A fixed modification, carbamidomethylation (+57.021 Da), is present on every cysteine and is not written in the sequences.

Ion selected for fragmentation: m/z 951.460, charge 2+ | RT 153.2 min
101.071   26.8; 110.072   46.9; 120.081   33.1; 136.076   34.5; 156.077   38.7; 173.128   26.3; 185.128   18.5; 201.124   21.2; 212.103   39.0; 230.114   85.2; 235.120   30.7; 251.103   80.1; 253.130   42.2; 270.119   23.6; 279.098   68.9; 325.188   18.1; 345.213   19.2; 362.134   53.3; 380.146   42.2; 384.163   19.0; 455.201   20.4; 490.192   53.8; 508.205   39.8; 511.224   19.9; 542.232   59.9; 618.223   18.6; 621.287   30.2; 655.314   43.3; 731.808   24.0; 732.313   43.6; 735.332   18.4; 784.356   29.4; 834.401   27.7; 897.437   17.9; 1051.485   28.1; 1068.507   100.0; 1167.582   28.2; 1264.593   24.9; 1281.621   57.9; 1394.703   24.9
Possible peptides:
1) DYTQINVGNLELSANHN (99%)
Explained intensity: 79%; Bond coverage: 13 of 16; From protein: Probable ATP-dependent RNA helicase DDX17 (DDX17, Q92841); Taxon: Homo sapiens; Observed mass: 1900.905 Da; Order taken from the database: D1-Y2, G8-N9, H16-N17
Labelled peaks:
- y2, 270.119
- y3, 384.163
- y4, 455.201
- y5, 542.232
- y6, 655.314
- y7, 784.356
- y8, 897.437
- y10, 1068.507
- y11, 1167.582
- y12, 1281.621
- y13, 1394.703
- b2, 279.098
- b3, 380.146
- b4, 508.205
- b5, 621.287
- b6, 735.332
- b7, 834.401
- y10-NH3, 1051.485
- y12-NH3, 1264.593
- b3-H2O, 362.134
- b4-H2O, 490.192
- a2, 251.103
- internal LS-CO, 173.128
- internal LS, 201.124
- internal TQ-H2O, 212.103
- internal TQ, 230.114
- immonium Q, 101.071
- immonium H, 110.072
- immonium Y, 136.076

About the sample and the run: Sample source (organism): Homo sapiens. Experimental condition: material: formalin-fixed paraffin-embedded tumor tissue; clinical group: diffuse large B-cell lymphoma; mixed: patient tumor and super-SILAC cell line standard; extract: tryptic peptides, strong anion exchange fractionation. How were the ions fragmented? By HCD.